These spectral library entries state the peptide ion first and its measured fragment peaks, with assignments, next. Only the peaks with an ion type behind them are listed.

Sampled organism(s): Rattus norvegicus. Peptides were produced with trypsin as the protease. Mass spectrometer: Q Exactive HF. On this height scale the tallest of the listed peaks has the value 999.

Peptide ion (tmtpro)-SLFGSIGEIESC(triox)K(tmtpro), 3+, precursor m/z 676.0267
[120.081,279] Imm-F; [300.156,35] internal-IGE
[305.215,90] tag ion; [392.247,40] b(1)
[451.320,662] y(1); [477.336,82] a(2)
[487.321,103] b(2)-H2O; [505.331,999] b(2)
[602.314,109] y(2); [652.399,120] b(3)
[689.346,88] y(3); [709.421,169] b(4)
[768.458,40] a(5); [778.443,279] b(5)-H2O
[796.453,449] b(5); [800.378,78] y(4)-H2O
[881.541,37] a(6); [891.527,93] b(6)-H2O
[909.537,86] b(6); [966.559,119] b(7)
[1067.606,38] a(8); [1095.602,210] b(8)
Match probability: 90%